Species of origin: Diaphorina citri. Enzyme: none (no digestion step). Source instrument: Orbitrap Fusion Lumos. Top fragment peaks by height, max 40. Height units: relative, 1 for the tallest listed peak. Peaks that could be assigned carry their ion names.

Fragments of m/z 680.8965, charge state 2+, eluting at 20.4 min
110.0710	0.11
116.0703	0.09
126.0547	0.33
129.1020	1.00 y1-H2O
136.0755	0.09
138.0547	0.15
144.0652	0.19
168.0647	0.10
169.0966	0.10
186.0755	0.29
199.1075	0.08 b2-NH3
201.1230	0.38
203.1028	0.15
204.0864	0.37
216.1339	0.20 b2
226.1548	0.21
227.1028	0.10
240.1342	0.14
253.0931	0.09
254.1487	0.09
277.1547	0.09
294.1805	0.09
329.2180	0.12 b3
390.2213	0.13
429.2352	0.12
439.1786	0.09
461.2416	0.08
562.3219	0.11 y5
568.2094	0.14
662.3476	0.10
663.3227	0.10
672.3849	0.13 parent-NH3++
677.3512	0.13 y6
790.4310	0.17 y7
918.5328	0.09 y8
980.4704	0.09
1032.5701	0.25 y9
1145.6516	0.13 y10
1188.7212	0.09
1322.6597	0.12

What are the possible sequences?
SKINKIDTSNLK - near certain, 99%

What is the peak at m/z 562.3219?
You are looking at y5 at m/z 562.3219, which corresponds to the last 5 residues (TSNLK), charge 1+.

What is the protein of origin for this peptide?
Uncharacterized protein LOC103515448 (LOC103515448, A0A1S3DBV4), residues 20 to 31.

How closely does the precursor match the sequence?
m/z calculated: 680.8934. Resulting error: +4.6 ppm.

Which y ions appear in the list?
y5, y6, y7, y8, y9 and y10.